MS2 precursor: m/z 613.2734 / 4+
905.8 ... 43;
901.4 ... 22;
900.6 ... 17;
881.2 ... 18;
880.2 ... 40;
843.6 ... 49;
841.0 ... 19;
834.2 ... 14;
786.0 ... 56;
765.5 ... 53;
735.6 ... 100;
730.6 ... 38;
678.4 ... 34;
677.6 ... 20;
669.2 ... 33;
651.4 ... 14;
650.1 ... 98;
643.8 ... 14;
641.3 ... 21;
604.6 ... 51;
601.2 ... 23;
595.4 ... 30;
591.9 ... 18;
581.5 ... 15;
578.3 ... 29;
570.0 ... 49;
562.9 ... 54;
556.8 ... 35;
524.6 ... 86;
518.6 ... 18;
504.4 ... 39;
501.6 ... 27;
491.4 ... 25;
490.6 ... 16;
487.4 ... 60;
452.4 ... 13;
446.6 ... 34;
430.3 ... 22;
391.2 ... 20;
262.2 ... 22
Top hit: (tmt)-SIGYDDTDESHC(cam)AEHIESR
Reliability: 0.99
Modified residues: a TMT 6/10/11-plex tag on the N-terminus and carbamidomethylation on C12
Chemical formula: C97[13C]4H153N28[15N]O40S
Calculated mass: 2449.0655 Da
Error: -0.4 ppm
Explained intensity: 59%
Bonds covered: 14 of 18
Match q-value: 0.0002
Protein: Perilipin-2 (PLIN2, Q99541)
Position in protein: 291-309
Protein's organism: Homo sapiens
Measured neutral mass: 2449.064 Da
Residues whose order the peaks leave open: S1-I2, E9-S10, C12-A13, S18-R19
Peak annotations: 735.6 (y12++), 524.6 (y13+++), 487.4 (b3), 786.0 (y13++), 562.9 (y14+++), 765.5 (b5), 570.0 (y9++), 843.6 (y14++), 905.8 (b14++), 504.4 (y4), 730.6 (b17+++), 501.6 (y8++), 491.4 (b7++), 601.2 (y15+++), 262.2 (y2), 430.3 (b2), 641.3 (y5), 391.2 (y3), 841.0 (b13++), 452.4 (y11+++)

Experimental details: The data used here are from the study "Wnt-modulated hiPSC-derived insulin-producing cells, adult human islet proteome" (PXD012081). Species of origin: Homo sapiens. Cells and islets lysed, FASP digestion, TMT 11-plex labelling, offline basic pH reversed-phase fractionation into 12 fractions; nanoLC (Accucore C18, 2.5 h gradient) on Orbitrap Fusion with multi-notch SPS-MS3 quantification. The sample: run type: fraction series; material: hiPSC-derived pancreatic endocrine cells and adult pancreatic islets (mixed in TMT pool); extract: basic pH reversed-phase peptide fraction. The digestion used trypsin. MS instrument: Orbitrap Fusion | fragmentation: CID. Fragment m/z values are accurate only to about 0.5.